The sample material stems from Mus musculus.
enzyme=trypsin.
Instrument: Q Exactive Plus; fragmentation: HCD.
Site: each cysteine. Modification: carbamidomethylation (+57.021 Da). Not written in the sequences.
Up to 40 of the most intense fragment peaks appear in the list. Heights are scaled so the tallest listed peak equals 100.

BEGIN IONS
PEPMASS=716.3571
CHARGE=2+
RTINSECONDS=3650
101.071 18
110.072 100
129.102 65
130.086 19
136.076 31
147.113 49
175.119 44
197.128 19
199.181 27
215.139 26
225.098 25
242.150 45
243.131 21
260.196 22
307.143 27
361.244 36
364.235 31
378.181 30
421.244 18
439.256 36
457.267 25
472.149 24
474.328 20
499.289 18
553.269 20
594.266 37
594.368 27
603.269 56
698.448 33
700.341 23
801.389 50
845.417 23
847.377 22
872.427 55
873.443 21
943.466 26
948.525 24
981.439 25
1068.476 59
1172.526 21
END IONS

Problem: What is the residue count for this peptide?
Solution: Residue count: 13.

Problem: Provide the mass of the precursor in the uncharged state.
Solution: 1430.700 Da, obtained as 2 × (m/z − 1.00728).

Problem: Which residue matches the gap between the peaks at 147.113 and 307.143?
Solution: The two peaks differ by 160.030; this matches cysteine (C) with carbamidomethylation, residue mass 160.031.

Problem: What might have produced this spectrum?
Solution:
  IIHSGGFNLDACK [confident, 99%]

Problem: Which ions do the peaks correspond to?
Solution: 147.113 -> y1 +K, 307.143 -> y2 +C, 378.181 -> y3 +A, 981.439 -> y9, 1068.476 -> y10 +S, 603.269 -> y11²⁺ +H, 364.235 -> b3 +IIH, 129.102 -> y1-H2O, 130.086 -> y1-NH3, 594.266 -> y11-H2O²⁺, 199.181 -> a2, 110.072 -> immonium H
Another precursor seems to contribute: EMNDAATFYTNR (2+, m/z 716.81): 175.119 -> y1, 553.269 -> y4, 700.341 -> y5, 801.389 -> y6, 872.427 -> y7, 943.466 -> y8, 1172.526 -> y10